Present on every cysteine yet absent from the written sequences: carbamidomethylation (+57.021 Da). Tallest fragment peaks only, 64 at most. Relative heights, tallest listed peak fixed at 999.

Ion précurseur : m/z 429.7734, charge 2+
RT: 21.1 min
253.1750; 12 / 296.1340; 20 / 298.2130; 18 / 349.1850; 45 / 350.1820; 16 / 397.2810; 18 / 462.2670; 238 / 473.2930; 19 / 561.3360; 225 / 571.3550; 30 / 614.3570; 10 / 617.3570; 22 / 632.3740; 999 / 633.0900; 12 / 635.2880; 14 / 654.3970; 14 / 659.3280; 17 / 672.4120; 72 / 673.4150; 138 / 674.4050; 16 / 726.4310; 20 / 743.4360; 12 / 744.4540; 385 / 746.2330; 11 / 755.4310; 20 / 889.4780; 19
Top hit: LLAVISSR [very high]
Molecular formula: C38H71N11O11
Monoisotopic mass: 857.5335 Da
Precursor error: -1.4 ppm
Share of listed intensity explained: 64%
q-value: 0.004
Observed mass: 857.532 Da
Residues the ladder does not order: S6-R8
Peak assignments: b3 298.21, y3 349.19, b4 397.28, y4 462.27, y5 561.34, y6-H2O 614.36, y6 632.37

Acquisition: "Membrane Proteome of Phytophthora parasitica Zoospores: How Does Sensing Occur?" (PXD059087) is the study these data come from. Taxonomy: Phytophthora nicotianae. The sample: material: zoospore cell body membrane fraction; time: zoospore stage; medium: V8 liquid medium, then 2% water agar for 7 days, zoospores released in water; extract: membrane-enriched (Mem-PER), SDS-PAGE gel band in-gel tryptic digest. The proteins had been digested by trypsin. MS instrument: timsTOF Pro.